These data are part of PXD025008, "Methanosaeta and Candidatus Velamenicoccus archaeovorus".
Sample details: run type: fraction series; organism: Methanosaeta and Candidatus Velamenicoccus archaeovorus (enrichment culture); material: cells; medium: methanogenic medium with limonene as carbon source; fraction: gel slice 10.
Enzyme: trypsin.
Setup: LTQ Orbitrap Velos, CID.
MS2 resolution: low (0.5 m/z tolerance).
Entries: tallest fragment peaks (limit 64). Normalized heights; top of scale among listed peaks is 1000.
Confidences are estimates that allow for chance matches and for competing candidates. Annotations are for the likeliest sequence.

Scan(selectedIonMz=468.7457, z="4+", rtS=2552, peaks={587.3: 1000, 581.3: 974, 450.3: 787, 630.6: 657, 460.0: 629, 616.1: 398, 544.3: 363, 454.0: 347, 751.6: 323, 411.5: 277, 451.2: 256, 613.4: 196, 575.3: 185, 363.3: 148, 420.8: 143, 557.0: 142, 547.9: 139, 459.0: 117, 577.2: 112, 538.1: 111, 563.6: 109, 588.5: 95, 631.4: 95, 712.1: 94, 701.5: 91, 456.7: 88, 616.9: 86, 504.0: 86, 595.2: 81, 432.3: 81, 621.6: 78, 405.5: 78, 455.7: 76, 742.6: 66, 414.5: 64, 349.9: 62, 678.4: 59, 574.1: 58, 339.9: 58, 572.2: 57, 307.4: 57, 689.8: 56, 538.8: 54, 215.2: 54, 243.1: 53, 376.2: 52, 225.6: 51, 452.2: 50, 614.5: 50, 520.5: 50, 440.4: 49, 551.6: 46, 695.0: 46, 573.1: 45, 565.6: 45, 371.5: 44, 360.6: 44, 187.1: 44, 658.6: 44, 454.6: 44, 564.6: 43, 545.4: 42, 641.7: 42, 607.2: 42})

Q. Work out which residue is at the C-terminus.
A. Lysine (K)

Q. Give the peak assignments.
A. 363.3 y3 +SEK, 450.3 y4 +S, 695.0 y11²⁺, 751.6 y12²⁺ +I, 544.3 y13³⁺ +K, 587.3 y14³⁺ +E, 243.1 b2 +LE, 712.1 b11²⁺, 432.3 y4-H2O, 547.9 b9-H2O²⁺, 215.2 a2, 420.8 y10³⁺ or b10³⁺, 557.0 b9²⁺ or y9-H2O²⁺, 613.4 y5 or b5, 630.6 y10²⁺ or b10²⁺, 451.2 y4 13C

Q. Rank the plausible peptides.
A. LEKIEEKIEFYSSEK
Certainty: very high, 99%
Other candidates: nothing close

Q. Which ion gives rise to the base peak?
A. m/z 587.3, ion y14³⁺, the last 14 residues (EKIEEKIEFYSSEK), charge 3+.

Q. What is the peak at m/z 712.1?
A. The ion at m/z 712.1 is b11²⁺, corresponding to the first 11 residues (LEKIEEKIEFY), charge 2+.

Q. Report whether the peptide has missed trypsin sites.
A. After K3 and K7; 2 in total.

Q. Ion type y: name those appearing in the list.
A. y3, y4, y11, y12, y13 and y14.